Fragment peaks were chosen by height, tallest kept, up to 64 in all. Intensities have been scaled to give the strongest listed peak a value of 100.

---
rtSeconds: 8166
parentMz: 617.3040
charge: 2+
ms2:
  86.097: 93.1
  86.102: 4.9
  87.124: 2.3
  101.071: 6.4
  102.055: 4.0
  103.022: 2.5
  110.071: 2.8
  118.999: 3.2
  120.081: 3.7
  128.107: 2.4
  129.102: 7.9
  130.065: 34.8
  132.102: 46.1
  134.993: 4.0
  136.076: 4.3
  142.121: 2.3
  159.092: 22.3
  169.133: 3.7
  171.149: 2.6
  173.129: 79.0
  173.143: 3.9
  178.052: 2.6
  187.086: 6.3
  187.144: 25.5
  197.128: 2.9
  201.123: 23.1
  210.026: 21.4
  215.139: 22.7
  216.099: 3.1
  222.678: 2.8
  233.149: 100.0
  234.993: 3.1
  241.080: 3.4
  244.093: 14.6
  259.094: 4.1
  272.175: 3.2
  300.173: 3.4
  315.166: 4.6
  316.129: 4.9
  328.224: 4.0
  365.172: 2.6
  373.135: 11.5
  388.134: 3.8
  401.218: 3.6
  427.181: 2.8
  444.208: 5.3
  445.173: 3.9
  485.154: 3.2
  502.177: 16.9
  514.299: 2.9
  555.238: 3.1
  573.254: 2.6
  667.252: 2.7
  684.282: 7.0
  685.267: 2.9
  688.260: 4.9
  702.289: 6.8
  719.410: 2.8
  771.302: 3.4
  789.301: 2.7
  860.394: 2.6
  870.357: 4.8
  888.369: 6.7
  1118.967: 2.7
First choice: TVNEEEWLTL
Confidence: 0.99
Lower-ranked matches: none
PTMs: none; Elemental formula: C55H84N12O20; Share of listed intensity explained: 73%; Bonds covered: 8 of 9; Protein match: Uncharacterized protein (LtaPh_3032500, A0A640KPI4); Position in protein: 524-533; Species: Leishmania tarentolae; Residues whose order the peaks leave open: T1-V2
Marked peaks: 233.149: y2, 86.097: L/I immonium, 173.129: a2, 132.102: y1, 201.123: b2, 215.139: y2-H2O, 159.092: W immonium, 502.177: internal-NEEE, 244.093: internal-NE, 373.135: internal-NEE, 684.282: b6-H2O, 702.289: b6, 888.369: b7, 444.208: b4, 316.129: internal-EW, 870.357: b7-H2O, 315.166: b3, 259.094: internal-EE, 328.224: y3-H2O, 102.055: E immonium, 445.173: internal-EEW, 388.134: internal-EEE, 401.218: internal-WLT, 241.080: internal-EE-H2O, 555.238: b5-H2O, 216.099: internal-NE-CO, 514.299: y4-H2O, 685.267: b6-NH3, 427.181: b4-NH3, 573.254: b5

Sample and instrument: The study covers Leishmania tarentolae and Trypanosoma cruzi cruzi. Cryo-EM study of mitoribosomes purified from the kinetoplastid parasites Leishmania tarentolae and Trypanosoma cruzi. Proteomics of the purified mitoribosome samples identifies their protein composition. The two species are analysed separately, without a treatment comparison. Digestion of the proteins employed trypsin. Instrument used: Q Exactive.